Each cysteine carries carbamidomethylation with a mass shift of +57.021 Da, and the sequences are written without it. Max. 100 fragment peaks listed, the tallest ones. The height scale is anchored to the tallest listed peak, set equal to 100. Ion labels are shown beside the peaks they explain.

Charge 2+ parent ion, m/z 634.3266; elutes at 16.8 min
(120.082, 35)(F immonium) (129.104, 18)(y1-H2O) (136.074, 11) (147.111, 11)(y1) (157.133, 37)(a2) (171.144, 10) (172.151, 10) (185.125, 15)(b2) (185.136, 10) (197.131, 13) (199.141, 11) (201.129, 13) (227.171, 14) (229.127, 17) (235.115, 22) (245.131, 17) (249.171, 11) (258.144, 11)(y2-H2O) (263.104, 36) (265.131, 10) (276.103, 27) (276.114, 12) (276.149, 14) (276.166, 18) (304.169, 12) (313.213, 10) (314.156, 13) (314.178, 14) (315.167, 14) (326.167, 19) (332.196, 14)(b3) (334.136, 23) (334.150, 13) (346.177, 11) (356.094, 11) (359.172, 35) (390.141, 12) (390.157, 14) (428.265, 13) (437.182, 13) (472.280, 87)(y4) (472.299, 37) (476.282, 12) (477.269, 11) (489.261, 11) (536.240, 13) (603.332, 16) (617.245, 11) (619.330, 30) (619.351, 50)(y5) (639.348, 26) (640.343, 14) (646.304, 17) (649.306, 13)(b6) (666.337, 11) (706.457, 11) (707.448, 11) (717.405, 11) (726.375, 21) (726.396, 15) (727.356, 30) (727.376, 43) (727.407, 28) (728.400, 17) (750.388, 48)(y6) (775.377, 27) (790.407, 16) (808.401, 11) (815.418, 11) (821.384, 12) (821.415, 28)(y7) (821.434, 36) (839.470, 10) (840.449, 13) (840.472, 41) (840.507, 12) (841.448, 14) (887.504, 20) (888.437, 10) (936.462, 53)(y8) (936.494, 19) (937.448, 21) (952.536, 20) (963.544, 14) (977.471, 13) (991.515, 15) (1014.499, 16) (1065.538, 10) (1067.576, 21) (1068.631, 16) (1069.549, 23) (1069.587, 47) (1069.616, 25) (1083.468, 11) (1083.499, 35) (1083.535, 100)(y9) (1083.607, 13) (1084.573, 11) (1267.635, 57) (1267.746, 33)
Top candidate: AIFDAMFPVEK
Estimated probability: 99%
Alternatives: none close
Modified residues: none | Mass error: +5.4 ppm | Bond coverage: 7 of 10 | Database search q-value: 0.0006 | Precursor neutral mass: 1266.639 Da

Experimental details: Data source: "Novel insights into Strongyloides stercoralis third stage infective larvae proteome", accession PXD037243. Biological source: Strongyloides stercoralis. The study characterises the proteome of Strongyloides stercoralis infective third-stage larvae (iL3) cultured from the stool of an infected person. Identified proteins were annotated by GO and InterPro terms and screened for low homology and predicted B-cell epitopes to propose serodiagnostic candidates. There is no comparison between conditions. Conditions of this sample: material: infective third-stage larvae (iL3); time: 3 days agar plate culture; extract: RapiGest SF in TEAB lysate, tryptic digest. Digestion was done with trypsin. Which instrument? TripleTOF 5600.